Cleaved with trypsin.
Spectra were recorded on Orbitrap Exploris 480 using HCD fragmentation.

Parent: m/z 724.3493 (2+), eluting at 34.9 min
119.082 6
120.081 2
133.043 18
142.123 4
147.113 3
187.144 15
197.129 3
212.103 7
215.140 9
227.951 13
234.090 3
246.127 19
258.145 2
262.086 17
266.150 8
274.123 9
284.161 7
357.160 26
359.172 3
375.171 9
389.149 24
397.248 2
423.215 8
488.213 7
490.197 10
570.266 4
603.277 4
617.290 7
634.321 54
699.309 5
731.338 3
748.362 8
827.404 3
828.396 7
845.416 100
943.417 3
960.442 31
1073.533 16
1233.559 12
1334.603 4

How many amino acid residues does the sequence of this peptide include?
12 residues in total.

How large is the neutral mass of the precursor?
1446.684 Da = 2 × (m/z − 1.00728).

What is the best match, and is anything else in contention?
ITC[Carbamidomethyl]LDPNPNFEK (prob. 99%)

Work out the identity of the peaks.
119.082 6 none
120.081 2 imm. F
133.043 18 imm. C(cam)
142.123 4 none
147.113 3 y1
187.144 15 a2
197.129 3 b2-H2O
212.103 7 int. PN
215.140 9 b2
227.951 13 none
234.090 3 int. TC[Carbamidomethyl]-CO
246.127 19 int. C[Carbamidomethyl]L-CO
258.145 2 y2-H2O
262.086 17 int. TC[Carbamidomethyl]
266.150 8 none
274.123 9 int. C[Carbamidomethyl]L
284.161 7 none
357.160 26 b3-H2O
359.172 3 int. PNF
375.171 9 b3
389.149 24 int. C[Carbamidomethyl]LD
397.248 2 none
423.215 8 y7++
488.213 7 int. PNFE
490.197 10 int. TC[Carbamidomethyl]LD
570.266 4 int. PNPNF
603.277 4 b5
617.290 7 y10++
634.321 54 y5
699.309 5 int. PNPNFE
731.338 3 y6-NH3
748.362 8 y6
827.404 3 y7-H2O
828.396 7 y7-NH3
845.416 100 y7
943.417 3 y8-NH3
960.442 31 y8
1073.533 16 y9
1233.559 12 y10
1334.603 4 y11

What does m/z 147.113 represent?
The identity of the m/z 147.113 peak is y1: the last residue (K), charge 1+.

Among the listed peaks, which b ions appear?
b2, b3 and b5.

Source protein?
Methyltransferase-like protein 7B (METTL7B, A0A0P6JT50, Heterocephalus glaber), residues 94 to 105 (other genes whose proteins hold it: 1).

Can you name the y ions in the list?
y1, y5, y6, y7, y8, y9, y10 and y11.